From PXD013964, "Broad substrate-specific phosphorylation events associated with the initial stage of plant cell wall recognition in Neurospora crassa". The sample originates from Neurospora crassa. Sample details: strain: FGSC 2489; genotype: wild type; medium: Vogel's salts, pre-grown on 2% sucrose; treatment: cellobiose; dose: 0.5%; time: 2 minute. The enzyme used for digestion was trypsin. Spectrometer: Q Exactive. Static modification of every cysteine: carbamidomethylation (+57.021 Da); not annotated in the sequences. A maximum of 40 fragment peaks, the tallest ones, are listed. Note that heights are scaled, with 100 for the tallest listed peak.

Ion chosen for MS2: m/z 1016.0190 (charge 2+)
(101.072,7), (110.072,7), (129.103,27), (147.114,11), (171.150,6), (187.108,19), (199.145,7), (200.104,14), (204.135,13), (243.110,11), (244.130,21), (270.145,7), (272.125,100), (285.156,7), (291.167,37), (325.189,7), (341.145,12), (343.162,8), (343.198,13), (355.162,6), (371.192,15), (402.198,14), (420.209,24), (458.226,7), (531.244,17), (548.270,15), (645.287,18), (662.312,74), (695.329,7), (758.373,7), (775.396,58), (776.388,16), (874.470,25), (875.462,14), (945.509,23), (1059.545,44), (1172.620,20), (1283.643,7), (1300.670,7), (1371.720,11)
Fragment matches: immonium Q (101.072); y1-H2O+ (129.103); y1+ (147.114); int VV-CO (171.150); y2-NH3+ (187.108); int VV (199.145); int AQ (200.104); y2+ (204.135); int NQ (243.110); a3+ (244.130); b3+ (272.125); int NAV (285.156); y3+ (291.167); a4+ (343.198); b4+ (371.192); y4-H2O+ (402.198); y4+ (420.209); b5+ (458.226); y5-NH3+ (531.244); y5+ (548.270); y6-NH3+ (645.287); y6+ (662.312); y7-NH3+ (758.373); y7+ (775.396); y8+ (874.470); y9+ (945.509); y10+ (1059.545); y11+ (1172.620); y13+ (1371.720)
ID: GDVVSTTAQINAVINQESGK, secure, 99%
Modifications: none; Monoisotopic mass: 2030.0280 Da; Precursor mass error: -2.2 ppm; Bonds covered: 15 of 19; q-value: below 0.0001; Protein match: Fatty acid synthase subunit beta (cel-2, V5IMJ4); Observed mass: 2030.023 Da; Order not shown by the fragments: G1-V3, A8-Q9